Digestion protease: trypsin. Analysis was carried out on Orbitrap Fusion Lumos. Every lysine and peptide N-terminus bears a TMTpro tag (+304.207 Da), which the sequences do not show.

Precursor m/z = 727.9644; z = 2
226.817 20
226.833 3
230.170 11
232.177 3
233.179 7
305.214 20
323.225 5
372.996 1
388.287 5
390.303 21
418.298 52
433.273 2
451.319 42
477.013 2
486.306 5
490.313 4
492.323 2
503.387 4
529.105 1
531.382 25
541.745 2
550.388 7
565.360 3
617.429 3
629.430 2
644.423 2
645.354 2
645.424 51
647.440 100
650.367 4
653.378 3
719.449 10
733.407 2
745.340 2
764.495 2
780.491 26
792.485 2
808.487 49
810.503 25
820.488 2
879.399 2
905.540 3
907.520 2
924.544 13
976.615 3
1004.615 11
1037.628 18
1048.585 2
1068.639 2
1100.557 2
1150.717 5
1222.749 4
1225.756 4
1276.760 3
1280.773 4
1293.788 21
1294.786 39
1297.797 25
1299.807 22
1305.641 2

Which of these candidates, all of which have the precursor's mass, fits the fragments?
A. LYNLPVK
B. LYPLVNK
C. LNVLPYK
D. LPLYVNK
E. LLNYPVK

E
Matching the b and y ions to the spectrum gives 8 for A, 5 for B, 4 for C, 5 for D and 12 for E.

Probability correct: 0.99
Peak assignments:
- y1+, 451.319
- y2+, 550.388
- y3+, 647.440
- y4+, 810.503
- y5+, 924.544
- y6+, 1037.628
- b1+, 418.298
- b2+, 531.382
- b3+, 645.424
- b4+, 808.487
- b5+, 905.540
- b6+, 1004.615
- y3-H2O+, 629.430
- y5-NH3+, 907.520
- a1+, 390.303
- a2+, 503.387
- a3+, 617.429
- a4+, 780.491
- a6+, 976.615
- precursor-NH3++, 719.449
- cleaved tag, 305.214